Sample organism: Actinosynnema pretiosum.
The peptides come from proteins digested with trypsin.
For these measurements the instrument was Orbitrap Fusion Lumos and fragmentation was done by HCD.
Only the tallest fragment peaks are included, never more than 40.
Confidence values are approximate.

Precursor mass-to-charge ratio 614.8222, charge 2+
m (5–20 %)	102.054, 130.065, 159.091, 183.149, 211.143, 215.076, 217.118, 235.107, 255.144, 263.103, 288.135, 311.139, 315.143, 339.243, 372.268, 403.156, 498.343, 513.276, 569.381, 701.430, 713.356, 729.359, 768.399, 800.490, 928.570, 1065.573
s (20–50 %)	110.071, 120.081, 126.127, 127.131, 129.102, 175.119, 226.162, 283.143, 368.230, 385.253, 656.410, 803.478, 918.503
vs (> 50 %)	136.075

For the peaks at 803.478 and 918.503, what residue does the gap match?
The gap is 115.025, which matches aspartate (D), residue mass 115.027.

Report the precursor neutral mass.
1227.630 Da, obtained as 2 × (m/z − 1.00728).

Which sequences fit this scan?
YFDFSAIPIR
Confidence in the match: 99%
Not ruled out: none found

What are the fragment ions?
120.081 imm. F, 136.075 imm. Y, 175.119 y1, 183.149 internal IP-CO, 211.143 internal IP, 235.107 internal FS, 263.103 internal FD, 283.143 a2, 311.139 b2, 368.230 y3-NH3, 385.253 y3, 498.343 y4, 569.381 y5, 656.410 y6, 803.478 y7, 918.503 y8, 1065.573 y9

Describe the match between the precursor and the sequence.
From the calculated m/z, 614.8217, an error of +0.8 ppm follows.

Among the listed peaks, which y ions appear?
y1, y3, y4, y5, y6, y7, y8 and y9.